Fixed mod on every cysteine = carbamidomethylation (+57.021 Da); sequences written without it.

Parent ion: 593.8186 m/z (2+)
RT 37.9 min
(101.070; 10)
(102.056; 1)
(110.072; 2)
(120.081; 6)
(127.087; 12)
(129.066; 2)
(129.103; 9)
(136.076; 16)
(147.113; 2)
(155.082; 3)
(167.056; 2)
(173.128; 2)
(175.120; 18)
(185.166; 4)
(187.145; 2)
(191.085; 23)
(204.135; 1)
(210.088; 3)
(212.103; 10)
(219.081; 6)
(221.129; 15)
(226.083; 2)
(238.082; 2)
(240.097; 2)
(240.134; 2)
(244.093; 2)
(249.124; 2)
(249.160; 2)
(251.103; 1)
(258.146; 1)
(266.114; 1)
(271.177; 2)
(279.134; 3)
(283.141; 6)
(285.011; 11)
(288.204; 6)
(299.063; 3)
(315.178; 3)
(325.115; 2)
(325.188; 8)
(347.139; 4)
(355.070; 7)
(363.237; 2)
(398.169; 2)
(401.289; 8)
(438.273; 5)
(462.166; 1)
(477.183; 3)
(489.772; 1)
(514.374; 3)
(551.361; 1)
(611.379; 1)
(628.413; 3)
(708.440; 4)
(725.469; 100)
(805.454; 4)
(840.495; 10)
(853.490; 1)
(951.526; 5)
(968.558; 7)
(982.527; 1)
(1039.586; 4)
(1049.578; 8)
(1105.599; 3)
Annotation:
y1 +R	175.12
y2 +I	288.20
y3 +I	401.29
y4 +I	514.37
y5 +N	628.41
y6 +P	725.47
y6++	363.24
y7 +D	840.50
y8 +Q	968.56
y9 +A	1039.59
b2 +M[Oxidation]A	219.08
b3 +Q	347.14
b4 +D	462.17
y2-NH3	271.18
y6-NH3	708.44
y8-NH3	951.53
b2-CH4SO	155.08
b3-CH4SO	283.14
b4-CH4SO	398.17
a2	191.09
PN internal	212.10
QD internal	244.09
PNI internal	325.19
PNII internal	438.27
PNIII internal	551.36
immonium Q	101.07
Suggested sequence: M[Oxidation]AQDPNIIIR - 99%
Mods: oxidation on M1
Chemical formula: C50H87N15O16S
Calculated mass: 1185.6176 Da
Error: +4.3 ppm
Share of listed intensity explained: 63%
Backbone bonds with an ion: 9 of 9
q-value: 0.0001
From protein: Glycosyl hydrolase family 13 catalytic domain-containing protein (HMPREF9195_02376, A0AA87NNQ5)
Measured neutral mass: 1185.623 Da

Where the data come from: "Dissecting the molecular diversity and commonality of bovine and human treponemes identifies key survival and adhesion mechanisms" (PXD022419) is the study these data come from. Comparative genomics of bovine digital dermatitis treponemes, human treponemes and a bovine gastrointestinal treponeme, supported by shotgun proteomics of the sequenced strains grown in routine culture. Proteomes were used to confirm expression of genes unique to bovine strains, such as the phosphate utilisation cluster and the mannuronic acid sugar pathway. Sample conditions: organism: Treponema sp. T19; material: cell pellet. The proteins had been digested by trypsin. MS used: Q Exactive.